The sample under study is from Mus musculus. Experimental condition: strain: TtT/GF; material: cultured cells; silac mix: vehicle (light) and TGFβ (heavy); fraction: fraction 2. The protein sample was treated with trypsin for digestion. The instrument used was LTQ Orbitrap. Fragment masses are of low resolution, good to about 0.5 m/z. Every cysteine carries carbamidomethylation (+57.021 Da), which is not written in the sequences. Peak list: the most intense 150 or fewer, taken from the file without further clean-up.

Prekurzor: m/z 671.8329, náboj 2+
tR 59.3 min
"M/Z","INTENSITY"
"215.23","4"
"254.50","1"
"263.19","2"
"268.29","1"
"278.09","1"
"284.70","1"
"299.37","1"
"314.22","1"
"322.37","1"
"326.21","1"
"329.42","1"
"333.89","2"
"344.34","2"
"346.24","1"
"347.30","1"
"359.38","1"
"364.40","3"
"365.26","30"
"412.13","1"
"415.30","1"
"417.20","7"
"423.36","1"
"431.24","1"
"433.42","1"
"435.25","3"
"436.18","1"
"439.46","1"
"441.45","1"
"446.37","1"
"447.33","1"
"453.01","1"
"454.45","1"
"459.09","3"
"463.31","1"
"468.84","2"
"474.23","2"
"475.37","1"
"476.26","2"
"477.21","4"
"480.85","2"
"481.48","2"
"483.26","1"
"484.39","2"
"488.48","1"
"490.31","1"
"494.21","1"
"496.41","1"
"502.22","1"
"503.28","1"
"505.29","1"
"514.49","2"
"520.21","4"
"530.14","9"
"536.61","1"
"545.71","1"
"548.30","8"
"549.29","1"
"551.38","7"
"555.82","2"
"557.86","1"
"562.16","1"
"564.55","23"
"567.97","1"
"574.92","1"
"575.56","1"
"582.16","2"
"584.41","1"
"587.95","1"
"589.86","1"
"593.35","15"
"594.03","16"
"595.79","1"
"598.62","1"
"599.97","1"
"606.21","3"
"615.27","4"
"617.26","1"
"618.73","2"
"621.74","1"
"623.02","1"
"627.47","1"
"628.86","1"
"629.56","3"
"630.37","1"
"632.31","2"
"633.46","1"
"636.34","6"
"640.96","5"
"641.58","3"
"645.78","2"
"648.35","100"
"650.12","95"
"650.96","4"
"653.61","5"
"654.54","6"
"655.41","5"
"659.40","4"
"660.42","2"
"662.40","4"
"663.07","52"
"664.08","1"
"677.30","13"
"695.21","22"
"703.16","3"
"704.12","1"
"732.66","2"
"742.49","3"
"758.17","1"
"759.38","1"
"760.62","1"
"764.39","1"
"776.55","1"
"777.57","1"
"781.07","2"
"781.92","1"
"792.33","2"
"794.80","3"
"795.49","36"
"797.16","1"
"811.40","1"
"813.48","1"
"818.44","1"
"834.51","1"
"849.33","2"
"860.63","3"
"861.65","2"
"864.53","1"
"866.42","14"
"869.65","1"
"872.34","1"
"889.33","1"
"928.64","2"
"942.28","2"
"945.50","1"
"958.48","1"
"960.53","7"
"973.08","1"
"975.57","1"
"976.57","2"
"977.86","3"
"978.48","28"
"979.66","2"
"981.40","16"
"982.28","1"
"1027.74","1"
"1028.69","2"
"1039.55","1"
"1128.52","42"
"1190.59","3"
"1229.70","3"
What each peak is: b2 (215.23) | y3 (365.26) | a5 (520.21) | b5-18 (530.14) | b5 (548.30) | b5 M+1 (549.29) | y5 (551.38) | y10(2+) (564.55) | y11(2+) (615.27) | y6 (648.35) | parent-18(2+) (663.07) | b6-18 (677.30) | b6 (695.21) | b7 (792.33) | y7 (795.49) | y8 (866.42) | b9-18 (960.53) | b9 (978.48) | b9 M+1 (979.66) | y9 (981.40) | y9 M+1 (982.28) | y10 (1128.52) | b11 (1190.59) | y11 (1229.70)
Proposed sequence: ITFDAFPGEPDK(+6) [firm]
Mods: a heavy SILAC label on K12 | Precursor mass error: -2.7 ppm | Explained intensity: 56% | Bonds covered: 9 of 11 | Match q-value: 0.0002 | From protein: Aminoacyl tRNA synthase complex-interacting multifunctional protein 1 (Aimp1, P31230) | Organism: Mus musculus | Measured neutral mass: 1341.651 Da | Residues the ladder does not order: G8-E9, P10-D11